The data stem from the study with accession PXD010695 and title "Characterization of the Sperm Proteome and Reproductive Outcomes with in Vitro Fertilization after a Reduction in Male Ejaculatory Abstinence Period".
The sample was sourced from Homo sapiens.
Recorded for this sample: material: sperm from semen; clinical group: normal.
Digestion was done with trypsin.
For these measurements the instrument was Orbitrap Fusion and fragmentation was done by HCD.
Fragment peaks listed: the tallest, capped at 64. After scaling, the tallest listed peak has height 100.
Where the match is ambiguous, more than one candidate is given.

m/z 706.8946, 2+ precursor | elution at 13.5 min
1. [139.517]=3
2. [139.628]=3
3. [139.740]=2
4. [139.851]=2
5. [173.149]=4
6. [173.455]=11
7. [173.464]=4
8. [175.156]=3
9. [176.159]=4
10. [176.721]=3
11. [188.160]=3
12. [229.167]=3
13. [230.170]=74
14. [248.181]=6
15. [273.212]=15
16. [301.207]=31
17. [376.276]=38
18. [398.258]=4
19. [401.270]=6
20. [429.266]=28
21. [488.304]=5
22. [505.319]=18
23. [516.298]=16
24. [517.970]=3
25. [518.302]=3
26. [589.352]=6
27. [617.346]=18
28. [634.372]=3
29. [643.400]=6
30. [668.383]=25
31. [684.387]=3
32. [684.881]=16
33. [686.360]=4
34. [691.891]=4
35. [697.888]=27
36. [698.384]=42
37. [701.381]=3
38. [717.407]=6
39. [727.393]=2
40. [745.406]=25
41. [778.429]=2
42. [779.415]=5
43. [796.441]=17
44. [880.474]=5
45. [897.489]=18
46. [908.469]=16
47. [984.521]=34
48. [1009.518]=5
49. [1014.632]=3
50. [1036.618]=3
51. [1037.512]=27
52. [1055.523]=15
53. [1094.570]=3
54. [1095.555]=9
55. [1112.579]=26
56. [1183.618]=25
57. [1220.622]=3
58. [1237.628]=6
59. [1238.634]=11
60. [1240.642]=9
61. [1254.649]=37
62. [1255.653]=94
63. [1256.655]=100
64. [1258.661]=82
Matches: {"[+229.1629]-AQSTQYEK[+229.1629]": "99%"}
PTMs: a TMT 6/10/11-plex tag on the N-terminus and a TMT 6/10/11-plex tag on K8
Matched intensity: 53%
Bonds covered: 7 of 7
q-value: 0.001
Source protein: A-kinase anchor protein 4 (AKAP4, Q5JQC9)
Position in protein: 579-586
Ion assignments:
  230.170 intact tag
  273.212 a1
  301.207 b1
  376.276 y1
  401.270 a2
  429.266 b2
  488.304 a3
  505.319 y2
  516.298 b3
  589.352 a4
  617.346 b4
  668.383 y3
  697.888 p-H2O++
  698.384 p-NH3++
  717.407 a5
  727.393 b5-H2O
  745.406 b5
  778.429 y4-H2O
  779.415 y4-NH3
  796.441 y4
  880.474 a6
  897.489 y5
  908.469 b6
  984.521 y6
  1009.518 a7
  1037.512 b7
  1094.570 y7-H2O
  1095.555 y7-NH3
  1112.579 y7